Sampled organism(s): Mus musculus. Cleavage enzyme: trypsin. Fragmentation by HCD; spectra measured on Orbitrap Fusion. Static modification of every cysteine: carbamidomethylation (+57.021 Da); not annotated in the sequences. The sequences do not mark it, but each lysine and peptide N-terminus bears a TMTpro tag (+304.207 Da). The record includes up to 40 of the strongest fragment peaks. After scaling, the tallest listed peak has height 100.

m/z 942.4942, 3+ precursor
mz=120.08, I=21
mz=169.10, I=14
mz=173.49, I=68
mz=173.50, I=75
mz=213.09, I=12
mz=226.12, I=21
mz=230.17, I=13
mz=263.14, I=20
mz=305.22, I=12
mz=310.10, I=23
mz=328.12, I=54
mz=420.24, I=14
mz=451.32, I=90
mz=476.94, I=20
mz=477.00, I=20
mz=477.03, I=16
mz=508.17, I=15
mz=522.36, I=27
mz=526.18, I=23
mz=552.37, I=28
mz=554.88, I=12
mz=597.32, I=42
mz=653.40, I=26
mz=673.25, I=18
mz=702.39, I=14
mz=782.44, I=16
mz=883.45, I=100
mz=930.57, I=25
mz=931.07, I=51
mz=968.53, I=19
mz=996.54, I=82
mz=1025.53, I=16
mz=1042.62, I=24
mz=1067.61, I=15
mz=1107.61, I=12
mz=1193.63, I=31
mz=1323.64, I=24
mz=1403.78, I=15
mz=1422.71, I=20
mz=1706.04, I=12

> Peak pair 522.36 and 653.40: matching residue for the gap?
With a residue mass of 131.04, methionine (M) matches the gap of 131.04.

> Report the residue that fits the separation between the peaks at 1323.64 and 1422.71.
The observed gap, 99.07, agrees with the residue mass of valine (V), 99.07.

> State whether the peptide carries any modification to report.
None.

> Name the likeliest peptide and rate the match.
QSSFEIPDDVPLPAGWEMAK
Estimated confidence: 0.99
Lower-ranked matches: none in contention

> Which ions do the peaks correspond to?
| m/z | ion |
|---|---|
| 120.08 | F immonium |
| 169.10 | PA internal |
| 213.09 | PD internal |
| 226.12 | PAG internal |
| 305.22 | whole tag |
| 328.12 | PDD internal |
| 451.32 | y1 |
| 522.36 | y2 |
| 597.32 | y8(2+) |
| 653.40 | y3 |
| 702.39 | y10(2+) |
| 782.44 | y4 |
| 883.45 | b5 |
| 968.53 | y5 |
| 996.54 | b6 |
| 1025.53 | y6 |
| 1193.63 | y8 |
| 1323.64 | b9 |
| 1403.78 | y10 |
| 1422.71 | b10 |